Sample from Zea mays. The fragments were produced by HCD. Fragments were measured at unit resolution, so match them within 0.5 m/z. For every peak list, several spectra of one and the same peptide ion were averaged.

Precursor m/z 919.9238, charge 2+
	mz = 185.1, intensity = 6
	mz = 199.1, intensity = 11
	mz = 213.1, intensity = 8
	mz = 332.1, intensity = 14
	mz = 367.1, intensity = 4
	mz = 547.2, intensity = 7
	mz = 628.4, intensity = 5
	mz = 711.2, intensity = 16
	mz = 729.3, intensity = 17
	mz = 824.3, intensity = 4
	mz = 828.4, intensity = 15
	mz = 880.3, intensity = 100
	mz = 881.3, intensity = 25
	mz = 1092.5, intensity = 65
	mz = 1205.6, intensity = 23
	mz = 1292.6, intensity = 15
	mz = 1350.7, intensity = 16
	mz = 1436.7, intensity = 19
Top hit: ESDASGSLVLGDDPSAYR
Chance of being right: 90%
Mods: none
Calculated monoisotopic mass: 1837.8330 Da
Share of listed intensity explained: 84%
Backbone bonds with an ion: 6 of 17
Order not fixed by the main ion series: E1-D3, S5-G6, V9-L10, G11-R18
Ions assigned:
	mz = 185.1, intensity = 6, annotation = n/a
	mz = 199.1, intensity = 11, annotation = b2-H2O
	mz = 213.1, intensity = 8, annotation = n/a
	mz = 332.1, intensity = 14, annotation = b3
	mz = 367.1, intensity = 4, annotation = n/a
	mz = 547.2, intensity = 7, annotation = b6
	mz = 628.4, intensity = 5, annotation = n/a
	mz = 711.2, intensity = 16, annotation = n/a
	mz = 729.3, intensity = 17, annotation = b8-H2O
	mz = 824.3, intensity = 4, annotation = n/a
	mz = 828.4, intensity = 15, annotation = b9-H2O
	mz = 880.3, intensity = 100, annotation = y8
	mz = 881.3, intensity = 25, annotation = y8 iso1
	mz = 1092.5, intensity = 65, annotation = y10
	mz = 1205.6, intensity = 23, annotation = y11
	mz = 1292.6, intensity = 15, annotation = y12
	mz = 1350.7, intensity = 16, annotation = n/a
	mz = 1436.7, intensity = 19, annotation = y14